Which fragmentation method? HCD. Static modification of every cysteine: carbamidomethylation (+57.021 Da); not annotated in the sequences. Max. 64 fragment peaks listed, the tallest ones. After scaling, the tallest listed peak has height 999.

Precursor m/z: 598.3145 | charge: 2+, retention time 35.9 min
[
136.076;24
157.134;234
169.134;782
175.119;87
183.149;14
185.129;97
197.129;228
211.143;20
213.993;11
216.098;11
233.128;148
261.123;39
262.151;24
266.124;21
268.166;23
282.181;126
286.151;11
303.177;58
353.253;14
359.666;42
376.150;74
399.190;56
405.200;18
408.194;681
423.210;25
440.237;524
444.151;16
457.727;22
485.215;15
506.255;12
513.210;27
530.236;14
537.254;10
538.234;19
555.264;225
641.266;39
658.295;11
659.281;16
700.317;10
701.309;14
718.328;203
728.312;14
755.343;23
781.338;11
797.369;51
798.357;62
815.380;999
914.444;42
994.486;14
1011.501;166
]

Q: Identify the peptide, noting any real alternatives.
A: ALPVPYDHQR 0.99

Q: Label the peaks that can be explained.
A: 136.076: immonium Y; 157.134: a2; 169.134: int. PV-28; 175.119: y1; 183.149: int. LP-28; 185.129: b2; 197.129: int. PV; 211.143: int. LP; 233.128: int. PY-28; 261.123: int. PY; 266.124: int. HQ; 282.181: b3; 286.151: y2-17; 303.177: y2; 359.666: y5^2; 376.150: int. PYD; 399.190: y6-18^2; 408.194: y6^2; 423.210: y3-17; 440.237: y3; 457.727: y7^2; 506.255: y8^2; 513.210: int. PYDH; 537.254: y4-18; 538.234: y4-17; 555.264: y4; 641.266: int. PYDHQ; 700.317: y5-18; 718.328: y5; 797.369: y6-18; 798.357: y6-17; 815.380: y6; 914.444: y7; 1011.501: y8